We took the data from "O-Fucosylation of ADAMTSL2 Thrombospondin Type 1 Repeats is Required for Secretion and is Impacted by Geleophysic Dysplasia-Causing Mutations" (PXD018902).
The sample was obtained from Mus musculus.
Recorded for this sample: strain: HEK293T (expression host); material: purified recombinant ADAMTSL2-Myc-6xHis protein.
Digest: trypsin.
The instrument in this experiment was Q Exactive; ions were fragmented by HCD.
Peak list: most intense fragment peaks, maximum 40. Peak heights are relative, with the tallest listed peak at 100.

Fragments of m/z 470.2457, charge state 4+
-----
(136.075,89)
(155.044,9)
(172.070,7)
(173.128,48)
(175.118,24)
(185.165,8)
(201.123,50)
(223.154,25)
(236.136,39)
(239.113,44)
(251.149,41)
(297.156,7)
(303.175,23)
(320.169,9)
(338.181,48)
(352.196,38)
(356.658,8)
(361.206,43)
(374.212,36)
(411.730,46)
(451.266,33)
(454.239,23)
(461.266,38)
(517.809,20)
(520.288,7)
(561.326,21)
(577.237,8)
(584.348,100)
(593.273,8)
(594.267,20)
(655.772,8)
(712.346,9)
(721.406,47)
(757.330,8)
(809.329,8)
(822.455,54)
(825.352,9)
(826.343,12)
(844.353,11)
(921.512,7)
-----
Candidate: GNN(deam)HLGYSLVTHIPAGAR
Certainty: 0.60
Alternatives: GN(deam)NHLGYSLVTHIPAGAR - 0.35
The site of the modification is ambiguous.
Source protein: ADAMTS-like protein 2 (Adamtsl2, Q7TSK7)
Explained peaks (best match): imm Y (136.075), b2-NH3 (155.044), b2 (172.070), int(SL-CO) (173.128), y1 (175.118), int(SL) (201.123), int(HL-CO) (223.154), y5^2 (236.136), int(TH) (239.113), int(HL) (251.149), int(PAGA) (297.156), y3 (303.175), int(VTH-H2O) (320.169), int(VTH) (338.181), int(THI) (352.196), y7^2 (361.206), y4 (374.212), y8^2 (411.730), int(LVTH) (451.266), y5-NH3 (454.239), y9^2 (461.266), y10^2 (517.809), y11^2 (561.326), b6-NH3 (577.237), y6 (584.348), y7 (721.406), y8 (822.455), b8-H2O (826.343), b8 (844.353)